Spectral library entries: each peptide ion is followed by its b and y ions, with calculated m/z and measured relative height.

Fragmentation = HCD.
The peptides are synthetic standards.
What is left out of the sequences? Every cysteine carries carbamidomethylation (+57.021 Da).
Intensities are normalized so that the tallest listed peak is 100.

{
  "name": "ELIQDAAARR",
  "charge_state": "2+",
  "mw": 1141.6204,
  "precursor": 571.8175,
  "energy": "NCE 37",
  "MZ": [175.119,243.134,272.669,330.183,356.218,394.212,402.257,450.754,473.294,507.296,544.331,659.358,787.417,900.501,968.516],
  "rel": [79,92,100,9,10,23,5,58,12,47,48,36,35,14,20],
  "ann": ["y1","b2","y5++","y6++","b3","y7++","y3","y8++","y4","y9++","y5","y6","y7","y8","b9"]
}

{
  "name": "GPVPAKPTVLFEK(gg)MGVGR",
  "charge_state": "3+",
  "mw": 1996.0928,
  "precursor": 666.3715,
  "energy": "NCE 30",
  "MZ": [155.081,175.119,232.140,254.150,331.209,381.208,388.230,519.271,625.340,724.390,761.409,788.437,805.442,823.956,847.504,872.482,890.451,922.017,960.588,1037.520,1107.656,1150.604,1447.773],
  "rel": [83,18,20,31,5,8,37,66,6,9,39,19,41,7,32,100,38,12,23,44,10,18,26],
  "ann": ["b2","y1","y2","b3","y3","y6++","y4","y5","y10++","y12++","y6","y13++","b14++","y14++","b9","y15++","y7","y16++","b10","y8","b11","y9","y12"]
}

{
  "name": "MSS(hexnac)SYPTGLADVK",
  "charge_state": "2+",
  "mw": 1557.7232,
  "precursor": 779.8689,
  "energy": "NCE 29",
  "MZ": [147.113,219.080,246.181,361.208,400.729,432.245,482.261,545.329,602.351,703.398,800.451,963.515,1050.547],
  "rel": [1,7,7,3,4,7,1,3,7,3,100,12,11],
  "ann": ["y1","b2","y2","y3","y8++","y4","y9++","y5","y6","y7","y8","y9","y10"]
}

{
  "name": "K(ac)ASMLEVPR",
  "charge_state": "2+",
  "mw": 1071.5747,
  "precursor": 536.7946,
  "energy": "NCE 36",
  "MZ": [175.119,242.150,272.172,329.182,371.240,500.283,613.367,744.407,831.439,902.476],
  "rel": [7,20,23,18,17,15,24,18,100,44],
  "ann": ["y1","b2","y2","b3","y3","y4","y5","y6","y7","y8"]
}

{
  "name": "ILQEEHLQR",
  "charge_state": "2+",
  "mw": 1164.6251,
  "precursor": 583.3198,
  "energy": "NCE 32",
  "MZ": [175.119,227.175,277.164,303.178,341.685,355.234,406.206,416.262,470.236,484.277,526.778,553.320,613.319,682.363,750.378,811.406,863.462,939.464,991.521,1052.548],
  "rel": [23,26,6,18,3,14,4,19,29,3,74,40,3,34,9,79,5,100,3,18],
  "ann": ["y1","b2","y4++","y2","y5++","b3","y6++","y3","y7++","b4","y8++","y4","b5","y5","b6","y6","b7","y7","b8","y8"]
}

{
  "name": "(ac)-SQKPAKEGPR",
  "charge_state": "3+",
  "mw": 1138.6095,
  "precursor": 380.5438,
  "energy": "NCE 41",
  "MZ": [136.589,165.100,175.119,272.172,329.193,377.714,441.761,458.236,483.256,586.331,657.368,754.421],
  "rel": [5,7,100,27,60,6,4,33,6,18,20,27],
  "ann": ["y2++","y3++","y1","y2","y3","y7++","y8++","y4","b4","y5","y6","y7"]
}

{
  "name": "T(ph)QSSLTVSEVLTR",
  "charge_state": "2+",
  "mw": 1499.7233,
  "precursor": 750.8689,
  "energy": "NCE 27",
  "MZ": [175.119,276.167,310.080,389.251,397.112,488.319,617.362,660.362,704.394,803.462,904.510,1017.594,1104.626,1191.658],
  "rel": [10,13,17,16,6,13,15,3,82,48,100,33,63,54],
  "ann": ["y1","y2","b2","y3","b3","y4","y5","y12++","y6","y7","y8","y9","y10","y11"]
}

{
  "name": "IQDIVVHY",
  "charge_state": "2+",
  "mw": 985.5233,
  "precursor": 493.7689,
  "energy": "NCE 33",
  "MZ": [182.081,242.150,315.684,319.140,357.177,418.208,437.227,470.261,517.277,569.329,630.361,745.388,873.446],
  "rel": [8,20,1,100,17,30,1,1,16,1,8,26,9],
  "ann": ["y1","b2","y5++","y2","b3","y3","y7++","b4","y4","b5","y5","y6","y7"]
}

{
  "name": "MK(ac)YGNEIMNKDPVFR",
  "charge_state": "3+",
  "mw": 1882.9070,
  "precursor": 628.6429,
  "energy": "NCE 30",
  "MZ": [175.119,302.153,322.187,381.219,438.240,465.217,503.761,518.309,560.303,624.824,633.336,636.281,681.845,683.810,710.356,761.430,765.324,791.888,875.473,876.941,878.408,1006.514,1119.598,1248.641,1419.705],
  "rel": [5,31,2,1,3,5,4,61,4,2,11,2,4,2,28,6,8,100,14,22,2,19,4,1,1],
  "ann": ["y1","b2","y2","y6++","y7++","b3","y8++","y4","y9++","y10++","y5","b5","y11++","b11++","y12++","y6","b6","y13++","y7","y14++","b7","y8","y9","y10","y12"]
}

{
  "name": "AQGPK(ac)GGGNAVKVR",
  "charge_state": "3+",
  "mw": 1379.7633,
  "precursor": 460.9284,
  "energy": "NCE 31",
  "MZ": [175.119,200.103,201.645,251.179,257.124,274.187,286.698,343.719,372.230,400.741,402.282,429.251,501.351,514.304,562.830,572.388,591.341,686.431,743.452,800.474,857.495,1027.601],
  "rel": [14,42,1,4,10,15,4,4,4,7,41,64,24,37,63,14,100,5,7,18,93,21],
  "ann": ["y1","b2","y3++","y4++","b3","y2","y5++","y6++","y7++","y8++","y3","y9++","y4","y10++","y11++","y5","y12++","y6","y7","y8","y9","y10"]
}

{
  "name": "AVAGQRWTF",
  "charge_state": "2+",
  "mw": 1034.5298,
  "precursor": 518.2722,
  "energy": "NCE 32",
  "MZ": [166.086,171.113,242.150,267.134,583.331,609.314,737.373,769.410,794.394,865.432,870.458,964.500],
  "rel": [15,29,3,4,2,4,6,3,32,100,4,2],
  "ann": ["y1","b2","b3","y2","b6","y4","y5","b7","y6","y7","b8","y8"]
}

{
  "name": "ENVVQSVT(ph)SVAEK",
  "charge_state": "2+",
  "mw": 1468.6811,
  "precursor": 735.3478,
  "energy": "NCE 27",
  "MZ": [147.113,244.093,276.155,343.161,347.193,442.230,446.261,514.737,533.293,564.271,570.288,613.805,657.320,714.307,813.375,900.407,1028.466,1127.534,1226.603],
  "rel": [14,67,11,100,28,28,9,7,12,11,17,6,4,15,12,90,15,74,19],
  "ann": ["y1","b2","y2","b3","y3","b4","y4","y9++","y5","y10++","b5","y11++","b6","y6","y7","y8","y9","y10","y11"]
}